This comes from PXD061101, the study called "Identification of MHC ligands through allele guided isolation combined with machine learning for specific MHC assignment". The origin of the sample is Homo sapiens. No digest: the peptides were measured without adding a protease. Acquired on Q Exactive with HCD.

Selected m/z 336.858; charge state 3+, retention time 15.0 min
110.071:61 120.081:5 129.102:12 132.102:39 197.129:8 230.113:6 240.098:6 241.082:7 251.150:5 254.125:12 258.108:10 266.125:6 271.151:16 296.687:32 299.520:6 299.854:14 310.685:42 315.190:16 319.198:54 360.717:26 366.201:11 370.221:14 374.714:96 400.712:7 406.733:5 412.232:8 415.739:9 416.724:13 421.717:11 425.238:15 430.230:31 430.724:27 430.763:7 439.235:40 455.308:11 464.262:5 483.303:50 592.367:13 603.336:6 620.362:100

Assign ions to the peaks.
132.102	y1
271.151	b2
370.221	b3
483.303	b4
620.362	b5
310.685	b5++
374.714	b6++
439.235	b7++
254.125	b2-NH3
603.336	b5-NH3
366.201	b6-NH3++
430.230	b7-H2O++
430.724	b7-NH3++
455.308	a4
592.367	a5
230.113	internal-QE-CO
240.098	internal-QE-H2O
251.150	internal-LH
258.108	internal-QE
266.125	internal-HQ
110.071	Imm-H

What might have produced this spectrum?
1. NRVLHQEL (0.99)

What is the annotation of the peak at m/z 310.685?
mz=310.685; ion=b5++; description=the first 5 residues (NRVLH), charge 2+

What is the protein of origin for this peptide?
Angiomotin-like protein 1 (AMOTL1, Q8IY63), residues 452 to 459.

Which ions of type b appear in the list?
b2, b3, b4, b5, b6 and b7.